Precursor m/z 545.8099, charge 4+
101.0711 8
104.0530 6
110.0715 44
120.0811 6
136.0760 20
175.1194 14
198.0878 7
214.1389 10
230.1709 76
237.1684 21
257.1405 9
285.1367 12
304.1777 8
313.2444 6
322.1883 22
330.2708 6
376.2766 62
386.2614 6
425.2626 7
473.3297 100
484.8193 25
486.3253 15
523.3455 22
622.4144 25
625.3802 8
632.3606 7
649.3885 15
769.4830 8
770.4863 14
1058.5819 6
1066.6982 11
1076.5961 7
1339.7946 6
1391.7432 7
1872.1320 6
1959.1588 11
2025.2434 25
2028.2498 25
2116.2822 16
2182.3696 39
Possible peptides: {"QK[TMT6plex]YLEANMTQSALPK[TMT6plex]": "fairly confident, 85%"}
Chemical formula: C91[13C]8H164N22[15N]2O28S | Bonds covered: 5 of 14 | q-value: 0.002 | Source protein: Obg-like ATPase 1 (OLA1, Q9NTK5) | Position in protein: 280-294 | Observed mass: 2179.210 Da | Order taken from the database: Q1-K2, L4-N7, M8-L13
Assigned peaks:
376.2766 → y1
473.3297 → y2
237.1684 → y2++
486.3253 → b2
649.3885 → b3
1076.5961 → b7
632.3606 → b3-NH3
1058.5819 → b7-H2O
101.0711 → a1
104.0530 → immonium M
136.0760 → immonium Y
230.1709 → cleaved tag

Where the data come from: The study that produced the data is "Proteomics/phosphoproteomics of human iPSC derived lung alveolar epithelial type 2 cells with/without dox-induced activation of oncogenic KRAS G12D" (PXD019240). The sample was taken from Homo sapiens. Experimental condition: strain: iPSC line with NKX2-1 GFP and SFTPC tdTomato reporters; material: iPSC-derived alveolar epithelial type 2 cells; genotype: doxycycline-inducible KRAS G12D in AAVS1; extract: whole proteome; tmt mix: doxycycline vs vehicle. Digest: trypsin. Recorded on Q Exactive HF-X. Where isotope peaks gave a fragment's charge, it was converted to its singly charged m/z.